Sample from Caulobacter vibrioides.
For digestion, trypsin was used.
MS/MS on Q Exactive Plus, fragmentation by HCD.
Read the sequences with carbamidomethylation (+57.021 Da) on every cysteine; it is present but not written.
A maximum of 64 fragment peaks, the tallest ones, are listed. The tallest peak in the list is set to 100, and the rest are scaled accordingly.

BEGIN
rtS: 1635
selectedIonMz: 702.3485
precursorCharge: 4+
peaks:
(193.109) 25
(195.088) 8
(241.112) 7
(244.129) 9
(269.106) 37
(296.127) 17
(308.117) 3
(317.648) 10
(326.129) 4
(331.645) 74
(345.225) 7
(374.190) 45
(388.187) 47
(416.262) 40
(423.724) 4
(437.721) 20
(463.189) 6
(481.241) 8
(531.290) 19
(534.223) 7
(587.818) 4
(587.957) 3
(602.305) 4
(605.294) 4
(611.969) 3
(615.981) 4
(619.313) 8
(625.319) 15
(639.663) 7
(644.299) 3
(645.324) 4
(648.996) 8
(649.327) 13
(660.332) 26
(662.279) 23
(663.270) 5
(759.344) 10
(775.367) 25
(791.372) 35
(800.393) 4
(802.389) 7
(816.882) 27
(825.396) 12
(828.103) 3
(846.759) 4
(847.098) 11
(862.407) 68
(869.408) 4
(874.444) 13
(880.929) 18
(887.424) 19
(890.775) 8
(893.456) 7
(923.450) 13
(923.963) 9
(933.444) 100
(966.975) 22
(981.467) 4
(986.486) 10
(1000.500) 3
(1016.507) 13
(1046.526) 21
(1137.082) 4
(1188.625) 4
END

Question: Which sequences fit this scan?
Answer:
1. HMGHAGAIVSGGKGGAEDKIAAMEDAGIR: 0.99

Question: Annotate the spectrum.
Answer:
int. GH 195.09
a2 241.11
int. DK 244.13
b2 269.11
b6 2+ 296.13
b3-H2O 308.12
b3 326.13
b7 2+ 331.65
y3 345.23
b8 2+ 388.19
y4 416.26
b9 2+ 437.72
b4 463.19
b10 2+ 481.24
y5 531.29
b5 534.22
y11 2+ 587.82
b13 2+ 602.31
y19 3+ 615.98
b20 3+ 625.32
y12 2+ 645.32
b21 3+ 649.00
b21 3+ M+1 649.33
y6 660.33
b7 662.28
b8 775.37
y7 791.37
y16 2+ 802.39
b18 2+ 816.88
y27 3+ 846.76
y27 3+ M+1 847.10
y8 862.41
b9 874.44
b19 2+ 880.93
y19 2+ 923.45
y9 933.44
y20 2+ 966.98
y21 2+ 1016.51
y10 1046.53
y24 2+ 1137.08

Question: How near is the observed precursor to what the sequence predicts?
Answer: The error is 0.0 ppm, given a calculated m/z of 702.3485.

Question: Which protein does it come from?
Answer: Succinate--CoA ligase [ADP-forming] subunit alpha (sucD, A0A0H3C3C4), residues 248 to 276.

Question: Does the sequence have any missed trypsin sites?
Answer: Missed after K13 and K19; count 2.